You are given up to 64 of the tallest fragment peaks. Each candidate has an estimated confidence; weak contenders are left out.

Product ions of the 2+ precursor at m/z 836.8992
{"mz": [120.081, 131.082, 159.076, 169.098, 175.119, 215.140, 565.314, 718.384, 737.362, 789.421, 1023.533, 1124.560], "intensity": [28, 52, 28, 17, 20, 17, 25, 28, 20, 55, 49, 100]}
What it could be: {"SAADGFTSFATAAAGATR": "highly likely"}
Modified residues: none
Chemical formula: C71H109N21O26
Matched intensity: 71%
Peak annotations: [(120.081, "imm. F"), (131.082, "a2"), (159.076, "b2"), (175.119, "y1"), (718.384, "y8"), (789.421, "y9"), (1124.560, "y12")]

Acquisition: In terms of species, the sample is from Microbacterium sp. LEw-1055. Experimental condition: strain: Viu22. Proteolysis: trypsin. Instrument = Q Exactive HF.